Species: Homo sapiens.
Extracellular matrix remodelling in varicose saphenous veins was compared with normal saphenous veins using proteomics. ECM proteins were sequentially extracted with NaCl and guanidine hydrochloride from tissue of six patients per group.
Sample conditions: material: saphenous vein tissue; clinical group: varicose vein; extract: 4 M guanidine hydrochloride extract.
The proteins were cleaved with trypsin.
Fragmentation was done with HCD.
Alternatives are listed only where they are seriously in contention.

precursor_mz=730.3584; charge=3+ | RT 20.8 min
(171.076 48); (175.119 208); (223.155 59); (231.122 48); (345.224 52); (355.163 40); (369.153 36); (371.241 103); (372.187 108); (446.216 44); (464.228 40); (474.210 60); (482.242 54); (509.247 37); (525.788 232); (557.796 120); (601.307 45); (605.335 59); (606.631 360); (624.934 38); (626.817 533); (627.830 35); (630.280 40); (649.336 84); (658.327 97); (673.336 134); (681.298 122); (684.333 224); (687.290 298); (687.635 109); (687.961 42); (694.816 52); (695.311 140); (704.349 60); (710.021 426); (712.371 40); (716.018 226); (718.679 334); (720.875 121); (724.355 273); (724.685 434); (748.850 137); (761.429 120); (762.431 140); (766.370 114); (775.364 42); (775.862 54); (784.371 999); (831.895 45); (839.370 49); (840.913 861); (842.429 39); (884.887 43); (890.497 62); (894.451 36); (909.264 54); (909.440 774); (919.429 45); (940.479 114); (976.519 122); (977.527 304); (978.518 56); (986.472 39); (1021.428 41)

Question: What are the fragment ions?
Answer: 175.119 (y1) | 345.224 (y3) | 766.370 (y6) | 525.788 (y8^2) | 626.817 (y10^2) | 684.333 (y11^2) | 748.850 (y12^2) | 784.371 (y13^2) | 840.913 (y14^2) | 909.440 (y15^2) | 606.631 (y15^3) | 372.187 (b3) | 509.247 (b4) | 775.364 (y13-H2O^2) | 775.862 (y13-NH3^2) | 355.163 (b3-NH3) | 919.429 (b8-H2O) | 724.355 (precursor-H2O^3) | 724.685 (precursor-NH3^3)

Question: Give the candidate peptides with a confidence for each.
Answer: (carb)-EAKHIAEDSDRKYEEVAR
Certainty: 0.98